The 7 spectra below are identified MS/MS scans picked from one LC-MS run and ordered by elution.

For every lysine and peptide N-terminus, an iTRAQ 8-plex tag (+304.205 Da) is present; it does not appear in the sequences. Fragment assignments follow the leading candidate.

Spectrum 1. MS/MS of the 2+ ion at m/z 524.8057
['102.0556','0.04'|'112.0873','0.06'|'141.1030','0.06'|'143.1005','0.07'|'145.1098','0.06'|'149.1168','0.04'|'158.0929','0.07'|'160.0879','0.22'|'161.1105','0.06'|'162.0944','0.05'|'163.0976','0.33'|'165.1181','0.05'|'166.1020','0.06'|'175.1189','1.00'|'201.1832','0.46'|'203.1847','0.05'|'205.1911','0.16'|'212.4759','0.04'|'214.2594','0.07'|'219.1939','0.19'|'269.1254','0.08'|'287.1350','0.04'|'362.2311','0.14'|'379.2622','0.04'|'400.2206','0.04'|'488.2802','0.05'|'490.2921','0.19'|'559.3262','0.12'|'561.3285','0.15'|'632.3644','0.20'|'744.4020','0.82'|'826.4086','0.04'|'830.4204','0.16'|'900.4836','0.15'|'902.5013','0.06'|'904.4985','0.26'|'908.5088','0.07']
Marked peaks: {"imm. E": 102.0556, "imm. R-NH3": 112.0873, "y1-NH3": 158.0929, "y1": 175.1189, "y2-NH3": 287.1350, "b1": 362.2311, "y3-NH3": 400.2206, "y4": 488.2802, "b2": 490.2921, "y5": 559.3262, "b3": 561.3285, "b4": 632.3644}
Leading candidate: GQAALER (90%); or GQAAIER (5%)
Formula: C37[13C]7H77N14[15N]O14; Share of listed intensity explained: 37%; Order not fixed by the main ion series: L5-E6

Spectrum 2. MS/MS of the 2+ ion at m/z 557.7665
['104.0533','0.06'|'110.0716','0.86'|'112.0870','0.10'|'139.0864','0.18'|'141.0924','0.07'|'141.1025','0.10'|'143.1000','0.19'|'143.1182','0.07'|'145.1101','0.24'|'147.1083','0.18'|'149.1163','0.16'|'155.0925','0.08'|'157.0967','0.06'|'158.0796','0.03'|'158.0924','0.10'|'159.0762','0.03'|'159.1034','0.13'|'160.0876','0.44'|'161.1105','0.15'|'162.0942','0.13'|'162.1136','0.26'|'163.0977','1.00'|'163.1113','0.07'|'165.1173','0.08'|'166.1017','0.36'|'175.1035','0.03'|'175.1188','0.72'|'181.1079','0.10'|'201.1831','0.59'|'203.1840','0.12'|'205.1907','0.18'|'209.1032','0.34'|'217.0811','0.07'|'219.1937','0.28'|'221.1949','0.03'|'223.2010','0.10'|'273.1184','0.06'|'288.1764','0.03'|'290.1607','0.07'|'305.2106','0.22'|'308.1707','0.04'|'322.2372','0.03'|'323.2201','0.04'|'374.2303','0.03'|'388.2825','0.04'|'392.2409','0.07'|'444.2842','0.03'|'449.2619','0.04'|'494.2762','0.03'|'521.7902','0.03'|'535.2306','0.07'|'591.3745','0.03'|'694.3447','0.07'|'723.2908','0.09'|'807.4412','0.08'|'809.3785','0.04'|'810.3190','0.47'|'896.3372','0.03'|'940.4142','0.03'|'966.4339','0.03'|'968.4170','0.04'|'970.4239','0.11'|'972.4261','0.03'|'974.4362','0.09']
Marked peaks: {"imm. M": 104.0533, "imm. R-NH3": 112.0870, "y1-NH3": 158.0924, "y1": 175.1188, "y2-NH3": 273.1184, "tag ion": 305.2106, "b1": 392.2409, "b2": 449.2619, "y5": 535.2306, "b5": 694.3447, "y7": 723.2908, "b7": 940.4142}
Leading candidate: SGMGGMDR (90%)
Formula: C36[13C]7H75N14[15N]O15S2; Share of listed intensity explained: 17%; Order not fixed by the main ion series: M6-D7

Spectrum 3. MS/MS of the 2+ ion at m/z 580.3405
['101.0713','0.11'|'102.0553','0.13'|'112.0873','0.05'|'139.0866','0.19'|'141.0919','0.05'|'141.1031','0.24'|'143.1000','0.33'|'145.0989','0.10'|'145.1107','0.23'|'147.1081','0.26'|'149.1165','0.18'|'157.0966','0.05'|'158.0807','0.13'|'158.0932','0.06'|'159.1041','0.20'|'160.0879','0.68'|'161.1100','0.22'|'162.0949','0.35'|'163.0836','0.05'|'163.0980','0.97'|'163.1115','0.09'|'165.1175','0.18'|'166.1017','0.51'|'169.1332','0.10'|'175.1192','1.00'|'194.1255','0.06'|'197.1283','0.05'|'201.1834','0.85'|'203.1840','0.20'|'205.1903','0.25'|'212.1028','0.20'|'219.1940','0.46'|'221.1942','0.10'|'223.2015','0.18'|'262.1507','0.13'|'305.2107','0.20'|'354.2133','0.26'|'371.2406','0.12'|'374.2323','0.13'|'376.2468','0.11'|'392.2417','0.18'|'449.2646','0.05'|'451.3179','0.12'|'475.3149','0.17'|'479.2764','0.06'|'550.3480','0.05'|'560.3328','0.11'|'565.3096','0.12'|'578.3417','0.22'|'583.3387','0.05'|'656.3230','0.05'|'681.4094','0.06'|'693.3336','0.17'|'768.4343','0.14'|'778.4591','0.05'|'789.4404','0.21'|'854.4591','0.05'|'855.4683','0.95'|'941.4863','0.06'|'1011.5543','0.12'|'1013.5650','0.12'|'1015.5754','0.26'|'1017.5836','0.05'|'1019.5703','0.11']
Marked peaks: {"imm. R-NH3": 112.0873, "y1-NH3": 158.0932, "y1": 175.1192, "tag ion": 305.2107, "y3-NH3": 354.2133, "y3": 371.2406, "b1": 392.2417, "b2": 479.2764, "a3": 550.3480, "b3-H2O": 560.3328, "y5-NH3": 565.3096, "b3": 578.3417, "y6": 681.4094, "y7": 768.4343, "b5": 789.4404}
Leading candidate: SSVPNPVR (98%)
Formula: C43[13C]7H86N15[15N]O15; Share of listed intensity explained: 21%; Order not fixed by the main ion series: P4-N5, P6-V7

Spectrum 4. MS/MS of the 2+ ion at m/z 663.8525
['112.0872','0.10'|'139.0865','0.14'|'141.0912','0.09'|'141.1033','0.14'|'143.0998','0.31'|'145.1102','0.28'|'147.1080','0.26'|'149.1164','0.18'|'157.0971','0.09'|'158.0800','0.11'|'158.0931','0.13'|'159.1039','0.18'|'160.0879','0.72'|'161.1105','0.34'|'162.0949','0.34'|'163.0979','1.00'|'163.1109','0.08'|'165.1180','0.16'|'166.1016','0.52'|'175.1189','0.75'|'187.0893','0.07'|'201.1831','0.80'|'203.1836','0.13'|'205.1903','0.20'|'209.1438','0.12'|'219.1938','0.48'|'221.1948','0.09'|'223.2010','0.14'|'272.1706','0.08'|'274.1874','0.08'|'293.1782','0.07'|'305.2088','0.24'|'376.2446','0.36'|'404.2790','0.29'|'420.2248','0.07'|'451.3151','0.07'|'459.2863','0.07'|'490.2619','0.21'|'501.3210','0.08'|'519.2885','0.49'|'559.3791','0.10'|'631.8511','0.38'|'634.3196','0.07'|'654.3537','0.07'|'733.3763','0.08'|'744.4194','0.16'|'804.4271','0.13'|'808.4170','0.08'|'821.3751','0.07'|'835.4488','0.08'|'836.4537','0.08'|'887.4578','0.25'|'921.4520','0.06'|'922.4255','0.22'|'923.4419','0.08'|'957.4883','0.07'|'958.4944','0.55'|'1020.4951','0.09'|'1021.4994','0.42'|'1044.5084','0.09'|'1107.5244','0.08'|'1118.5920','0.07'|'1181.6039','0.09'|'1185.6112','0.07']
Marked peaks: {"imm. R-NH3": 112.0872, "y1-NH3": 158.0931, "y1": 175.1189, "b1": 376.2446, "y4": 420.2248, "b2-CH4SO": 459.2863, "y5": 519.2885, "parent-CH4SO 2+": 631.8511, "y6": 634.3196, "y7": 733.3763, "b5-CH4SO": 744.4194, "y8": 804.4271, "b5": 808.4170, "y9-CH4SO": 887.4578}
Leading candidate: AM(ox)AVDVSTGR (99%)
Formula: C47[13C]7H95N16[15N]O19S; Share of listed intensity explained: 23%; Order not fixed by the main ion series: S7-G9

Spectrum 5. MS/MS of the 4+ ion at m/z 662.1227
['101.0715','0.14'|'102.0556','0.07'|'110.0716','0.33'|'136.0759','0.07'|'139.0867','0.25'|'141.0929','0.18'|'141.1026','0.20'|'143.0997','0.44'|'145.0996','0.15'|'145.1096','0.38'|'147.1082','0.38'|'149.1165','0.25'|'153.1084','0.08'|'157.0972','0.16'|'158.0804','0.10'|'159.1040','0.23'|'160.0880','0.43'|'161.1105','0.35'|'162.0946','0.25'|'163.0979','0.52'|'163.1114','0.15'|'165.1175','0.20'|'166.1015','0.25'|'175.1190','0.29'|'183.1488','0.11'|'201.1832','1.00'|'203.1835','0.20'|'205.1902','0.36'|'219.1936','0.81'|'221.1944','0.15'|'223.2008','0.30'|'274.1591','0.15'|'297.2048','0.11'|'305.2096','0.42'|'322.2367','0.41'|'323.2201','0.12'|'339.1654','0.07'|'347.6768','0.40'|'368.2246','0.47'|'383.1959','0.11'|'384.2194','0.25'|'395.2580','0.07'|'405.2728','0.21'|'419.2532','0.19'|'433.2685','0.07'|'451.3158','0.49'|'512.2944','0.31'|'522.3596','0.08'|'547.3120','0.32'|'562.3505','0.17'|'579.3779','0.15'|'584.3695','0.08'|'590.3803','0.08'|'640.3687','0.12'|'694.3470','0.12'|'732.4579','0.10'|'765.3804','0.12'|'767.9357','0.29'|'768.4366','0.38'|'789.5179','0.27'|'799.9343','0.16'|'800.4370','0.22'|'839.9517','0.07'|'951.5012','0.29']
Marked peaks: {"imm. Q": 101.0715, "imm. E": 102.0556, "tag ion": 305.2096, "y4 2+": 395.2580, "b1": 419.2532, "y1": 451.3158, "b2": 547.3120, "y2-NH3": 562.3505, "y2": 579.3779, "b3": 694.3470, "b4": 765.3804}
Leading candidate: NQM(ox)AATEQEKTPLQK (90%)
Formula: C92[13C]21H193N30[15N]3O36S; Share of listed intensity explained: 14%; Order not fixed by the main ion series: A5-T11, P12-L13

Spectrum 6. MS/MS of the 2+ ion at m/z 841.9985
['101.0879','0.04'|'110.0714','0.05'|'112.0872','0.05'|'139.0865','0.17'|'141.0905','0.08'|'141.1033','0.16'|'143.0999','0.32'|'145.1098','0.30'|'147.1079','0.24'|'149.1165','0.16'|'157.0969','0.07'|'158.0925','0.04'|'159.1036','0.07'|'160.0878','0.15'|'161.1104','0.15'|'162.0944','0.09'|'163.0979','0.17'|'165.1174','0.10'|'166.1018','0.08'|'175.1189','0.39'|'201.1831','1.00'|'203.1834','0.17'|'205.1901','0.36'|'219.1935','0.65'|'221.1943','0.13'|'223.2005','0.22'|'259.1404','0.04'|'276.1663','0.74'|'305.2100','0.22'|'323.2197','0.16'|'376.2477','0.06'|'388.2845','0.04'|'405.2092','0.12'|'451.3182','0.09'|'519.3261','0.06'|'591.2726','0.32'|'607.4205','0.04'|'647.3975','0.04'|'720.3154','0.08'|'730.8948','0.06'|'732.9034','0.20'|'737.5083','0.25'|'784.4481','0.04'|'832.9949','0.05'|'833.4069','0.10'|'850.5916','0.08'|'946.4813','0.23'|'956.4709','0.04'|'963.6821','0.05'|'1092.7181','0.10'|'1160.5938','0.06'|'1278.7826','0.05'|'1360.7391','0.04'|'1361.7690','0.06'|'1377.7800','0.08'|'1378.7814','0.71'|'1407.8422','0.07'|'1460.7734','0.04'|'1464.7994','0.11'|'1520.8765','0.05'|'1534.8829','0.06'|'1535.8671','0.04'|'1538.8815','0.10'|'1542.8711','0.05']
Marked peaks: {"imm. R-NH3": 112.0872, "y1-NH3": 158.0925, "y1": 175.1189, "y2-NH3": 259.1404, "y2": 276.1663, "tag ion": 305.2100, "y3": 405.2092, "y5": 591.2726, "y6": 720.3154, "b1": 737.5083, "parent-H2O 2+": 832.9949, "y7": 833.4069, "b2": 850.5916, "y8": 946.4813, "b3": 963.6821, "b4": 1092.7181, "b6": 1278.7826, "b7": 1407.8422}
Leading candidate: KLLEGEETR (99%)
Formula: C59[13C]14H127N19[15N]2O23; Share of listed intensity explained: 29%; Order not fixed by the main ion series: G5-E6

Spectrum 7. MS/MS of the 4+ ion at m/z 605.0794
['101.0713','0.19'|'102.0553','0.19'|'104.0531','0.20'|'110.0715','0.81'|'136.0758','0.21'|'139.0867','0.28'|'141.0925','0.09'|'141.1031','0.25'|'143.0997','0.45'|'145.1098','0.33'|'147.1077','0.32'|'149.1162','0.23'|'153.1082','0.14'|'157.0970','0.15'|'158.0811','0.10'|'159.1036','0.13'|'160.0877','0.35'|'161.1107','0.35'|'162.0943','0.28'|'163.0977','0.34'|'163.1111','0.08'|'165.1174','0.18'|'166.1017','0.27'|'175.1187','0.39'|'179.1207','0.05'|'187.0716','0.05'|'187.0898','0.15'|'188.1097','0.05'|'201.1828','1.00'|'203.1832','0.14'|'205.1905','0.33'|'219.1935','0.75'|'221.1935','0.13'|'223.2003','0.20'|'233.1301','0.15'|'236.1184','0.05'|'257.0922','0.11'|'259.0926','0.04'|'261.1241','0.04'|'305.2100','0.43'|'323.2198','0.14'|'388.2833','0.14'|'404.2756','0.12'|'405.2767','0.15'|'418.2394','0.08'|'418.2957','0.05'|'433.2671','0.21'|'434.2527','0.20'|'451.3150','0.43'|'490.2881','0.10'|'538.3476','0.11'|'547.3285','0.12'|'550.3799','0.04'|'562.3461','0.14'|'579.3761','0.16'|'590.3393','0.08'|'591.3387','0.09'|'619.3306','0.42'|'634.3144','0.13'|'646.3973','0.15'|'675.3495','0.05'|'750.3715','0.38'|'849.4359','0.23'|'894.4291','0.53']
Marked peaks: {"imm. Q": 101.0713, "imm. E": 102.0553, "imm. M": 104.0531, "imm. Y": 136.0758, "y1": 175.1187, "tag ion": 305.2100, "a1": 405.2767, "y4": 418.2394, "b1": 433.2671, "b2": 490.2881, "a3": 591.3387, "b3": 619.3306, "y6": 634.3144, "b4": 750.3715, "b5": 849.4359, "y8": 894.4291}
Leading candidate: QGEMVLEKPYSEATAR (99%)
Formula: C91[13C]14H173N27[15N]2O33S; Share of listed intensity explained: 28%; Order not fixed by the main ion series: L6-K8, P9-Y10, S11-E12, A13-A15

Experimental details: Taxon: Acanthochromis polyacanthus. The sample: material: whole brain; time: juvenile, 5 weeks old; extract: protein, tryptic peptides, SCX fractionated; mixed channels: control and elevated CO2 (short-term, long-term, inter-generational) for sensitive and tolerant parental phenotypes. Enzyme used for proteolysis: trypsin. Recorded on Q Exactive HF.